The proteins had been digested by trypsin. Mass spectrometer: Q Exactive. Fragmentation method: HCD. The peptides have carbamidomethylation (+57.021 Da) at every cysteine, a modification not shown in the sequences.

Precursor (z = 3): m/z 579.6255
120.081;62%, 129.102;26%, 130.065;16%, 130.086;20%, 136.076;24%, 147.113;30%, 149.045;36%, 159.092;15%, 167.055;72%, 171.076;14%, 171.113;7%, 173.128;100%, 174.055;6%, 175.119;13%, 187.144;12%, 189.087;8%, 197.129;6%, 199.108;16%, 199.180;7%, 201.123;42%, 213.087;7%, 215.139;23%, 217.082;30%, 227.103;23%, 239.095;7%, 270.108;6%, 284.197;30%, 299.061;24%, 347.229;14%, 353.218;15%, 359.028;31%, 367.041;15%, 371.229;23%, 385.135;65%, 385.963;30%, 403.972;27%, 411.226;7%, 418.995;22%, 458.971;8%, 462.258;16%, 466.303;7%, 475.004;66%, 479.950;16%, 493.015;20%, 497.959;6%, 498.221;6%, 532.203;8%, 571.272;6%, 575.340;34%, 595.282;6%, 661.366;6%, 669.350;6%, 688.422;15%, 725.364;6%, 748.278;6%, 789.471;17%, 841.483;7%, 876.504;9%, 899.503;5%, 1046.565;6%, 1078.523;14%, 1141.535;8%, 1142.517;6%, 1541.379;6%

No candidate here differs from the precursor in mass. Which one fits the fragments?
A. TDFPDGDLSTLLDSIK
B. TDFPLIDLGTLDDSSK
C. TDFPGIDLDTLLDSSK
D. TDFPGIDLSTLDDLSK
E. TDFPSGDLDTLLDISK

Option A.

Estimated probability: 99%
Ions assigned:
* 385.135 = internal-PDGD
* 120.081 = immonium F
* 575.340 = y5
* 147.113 = y1
* 217.082 = b2
* 129.102 = y1-H2O
* 130.086 = y1-NH3
* 789.471 = y7
* 462.258 = y4
* 688.422 = y6
* 347.229 = y3
* 876.504 = y8
* 189.087 = a2
* 498.221 = internal-PDGDL
* 748.278 = b7
* 270.108 = internal-PDG